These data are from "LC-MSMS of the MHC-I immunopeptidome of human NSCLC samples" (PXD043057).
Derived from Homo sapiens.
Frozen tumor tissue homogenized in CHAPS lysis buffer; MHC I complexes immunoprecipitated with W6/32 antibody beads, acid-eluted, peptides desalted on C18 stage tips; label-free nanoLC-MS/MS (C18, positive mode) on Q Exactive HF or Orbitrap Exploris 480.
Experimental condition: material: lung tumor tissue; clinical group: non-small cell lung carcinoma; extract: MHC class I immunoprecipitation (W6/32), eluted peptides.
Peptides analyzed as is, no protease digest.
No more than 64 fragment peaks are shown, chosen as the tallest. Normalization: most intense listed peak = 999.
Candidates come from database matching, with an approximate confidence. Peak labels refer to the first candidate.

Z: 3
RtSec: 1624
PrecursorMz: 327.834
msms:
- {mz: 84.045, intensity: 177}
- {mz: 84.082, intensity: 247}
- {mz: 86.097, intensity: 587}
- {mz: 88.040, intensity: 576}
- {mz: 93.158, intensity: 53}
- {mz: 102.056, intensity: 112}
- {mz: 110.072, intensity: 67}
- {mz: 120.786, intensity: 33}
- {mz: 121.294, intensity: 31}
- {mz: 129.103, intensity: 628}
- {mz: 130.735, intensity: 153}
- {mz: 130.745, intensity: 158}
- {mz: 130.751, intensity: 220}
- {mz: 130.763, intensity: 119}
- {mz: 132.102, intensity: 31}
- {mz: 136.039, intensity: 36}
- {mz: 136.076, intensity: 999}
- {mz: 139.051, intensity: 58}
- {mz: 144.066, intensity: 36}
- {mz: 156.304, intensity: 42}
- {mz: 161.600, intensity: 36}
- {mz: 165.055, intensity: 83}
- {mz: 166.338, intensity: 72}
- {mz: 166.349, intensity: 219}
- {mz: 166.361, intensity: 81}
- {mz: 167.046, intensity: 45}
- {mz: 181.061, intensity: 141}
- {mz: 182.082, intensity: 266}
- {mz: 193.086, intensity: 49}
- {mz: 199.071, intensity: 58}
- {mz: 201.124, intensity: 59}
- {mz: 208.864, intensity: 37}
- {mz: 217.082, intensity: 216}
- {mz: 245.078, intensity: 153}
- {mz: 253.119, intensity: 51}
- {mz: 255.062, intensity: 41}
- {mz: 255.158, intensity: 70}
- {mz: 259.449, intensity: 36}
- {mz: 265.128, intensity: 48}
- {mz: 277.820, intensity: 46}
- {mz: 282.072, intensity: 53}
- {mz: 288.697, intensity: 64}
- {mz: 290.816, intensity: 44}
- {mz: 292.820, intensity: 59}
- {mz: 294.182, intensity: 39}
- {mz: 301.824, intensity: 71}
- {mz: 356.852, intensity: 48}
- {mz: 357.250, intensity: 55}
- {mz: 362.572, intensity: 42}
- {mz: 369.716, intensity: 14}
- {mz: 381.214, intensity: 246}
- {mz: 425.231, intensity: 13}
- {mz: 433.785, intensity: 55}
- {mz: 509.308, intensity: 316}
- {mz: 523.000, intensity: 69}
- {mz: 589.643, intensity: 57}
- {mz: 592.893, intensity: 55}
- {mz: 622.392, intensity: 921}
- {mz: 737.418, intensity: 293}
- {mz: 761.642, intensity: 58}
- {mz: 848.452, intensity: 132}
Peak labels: 182.082 y(1)+ +Y, 253.119 y(2)+ +A, 381.214 y(3)+ +K, 509.308 y(4)+ +K, 255.158 y(4)++, 622.392 y(5)+ +L, 737.418 y(6)+ +D, 245.078 b(2)+ +DE, 848.452 y(7)-H2O+, 88.040 a(1)+, 217.082 a(2)+, 84.045 imm. E-H2O, 84.082 imm. K-NH3, 86.097 imm. L/I, 102.056 imm. E, 136.076 imm. Y
Possible peptides:
#1 DEDLKKAY - tentative, 60%
#2 DEDIKKAY - speculative, 35%